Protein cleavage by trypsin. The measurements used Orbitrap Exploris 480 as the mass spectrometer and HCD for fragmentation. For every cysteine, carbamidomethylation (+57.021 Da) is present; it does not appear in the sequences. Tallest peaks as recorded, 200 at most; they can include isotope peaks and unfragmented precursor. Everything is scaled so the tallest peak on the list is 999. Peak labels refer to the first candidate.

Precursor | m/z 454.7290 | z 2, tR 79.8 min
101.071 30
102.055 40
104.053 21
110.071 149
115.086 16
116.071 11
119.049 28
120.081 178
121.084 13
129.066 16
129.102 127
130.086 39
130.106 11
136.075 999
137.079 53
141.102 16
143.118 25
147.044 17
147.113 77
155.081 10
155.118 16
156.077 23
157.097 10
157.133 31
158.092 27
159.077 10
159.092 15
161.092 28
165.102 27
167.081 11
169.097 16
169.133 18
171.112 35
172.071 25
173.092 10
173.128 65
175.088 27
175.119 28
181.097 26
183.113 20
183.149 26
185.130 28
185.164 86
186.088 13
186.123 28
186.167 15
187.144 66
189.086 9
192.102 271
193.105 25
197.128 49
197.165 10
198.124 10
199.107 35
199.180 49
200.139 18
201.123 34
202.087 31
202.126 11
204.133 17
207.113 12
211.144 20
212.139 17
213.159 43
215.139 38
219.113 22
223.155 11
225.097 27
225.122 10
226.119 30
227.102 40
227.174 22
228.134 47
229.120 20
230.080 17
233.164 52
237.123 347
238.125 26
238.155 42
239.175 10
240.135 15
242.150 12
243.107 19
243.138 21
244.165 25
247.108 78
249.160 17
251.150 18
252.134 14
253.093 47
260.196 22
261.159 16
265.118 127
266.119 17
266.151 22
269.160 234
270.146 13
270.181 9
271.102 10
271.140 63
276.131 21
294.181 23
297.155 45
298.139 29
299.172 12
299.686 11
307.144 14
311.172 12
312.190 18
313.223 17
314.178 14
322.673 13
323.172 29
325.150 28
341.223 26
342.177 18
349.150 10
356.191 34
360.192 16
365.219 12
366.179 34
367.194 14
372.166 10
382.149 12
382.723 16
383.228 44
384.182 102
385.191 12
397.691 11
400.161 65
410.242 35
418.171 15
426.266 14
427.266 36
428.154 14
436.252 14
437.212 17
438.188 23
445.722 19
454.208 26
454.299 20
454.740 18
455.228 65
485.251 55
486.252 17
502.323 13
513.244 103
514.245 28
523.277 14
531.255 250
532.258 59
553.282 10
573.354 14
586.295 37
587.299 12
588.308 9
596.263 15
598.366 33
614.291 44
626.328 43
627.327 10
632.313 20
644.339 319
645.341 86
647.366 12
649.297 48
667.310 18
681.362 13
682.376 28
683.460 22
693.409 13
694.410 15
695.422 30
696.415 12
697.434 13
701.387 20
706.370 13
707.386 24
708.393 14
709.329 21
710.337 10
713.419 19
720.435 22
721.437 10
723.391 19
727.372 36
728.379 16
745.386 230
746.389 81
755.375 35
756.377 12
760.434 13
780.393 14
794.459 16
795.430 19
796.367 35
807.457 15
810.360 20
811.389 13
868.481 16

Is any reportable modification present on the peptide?
Modifications to report: none.

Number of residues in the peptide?
7 residues long.

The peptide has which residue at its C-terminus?
That is leucine or isoleucine (L/I).

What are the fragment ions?
269.160 (y2); 531.255 (y4); 644.339 (y5); 322.673 (y5 2+); 745.386 (y6); 265.118 (b2); 251.150 (y2-H2O); 366.179 (y3-H2O); 513.244 (y4-H2O); 626.328 (y5-H2O); 727.372 (y6-H2O); 247.108 (b2-H2O); 360.192 (b3-H2O); 237.123 (a2); 445.722 (precursor-H2O 2+); 187.144 (int(TI-CO)); 197.128 (int(TI-H2O)); 215.139 (int(TI)); 225.097 (int(DH-CO)); 233.164 (int(IF-CO)); 253.093 (int(DH)); 261.159 (int(IF)); 400.161 (int(FDH)); 110.071 (immonium H); 120.081 (immonium F); 136.075 (immonium Y); 121.084 (immonium F iso1); 137.079 (immonium Y iso1); 238.125 (a2 iso1); 266.119 (b2 iso1); 514.245 (y4-H2O iso1); 532.258 (y4 iso1); 627.327 (y5-H2O iso1); 645.341 (y5 iso1); 728.379 (y6-H2O iso1); 746.389 (y6 iso1)

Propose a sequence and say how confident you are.
- YTIFDHL (secure)

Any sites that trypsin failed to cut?
It has none.

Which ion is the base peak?
m/z 136.075 is immonium Y: the immonium ion of tyrosine.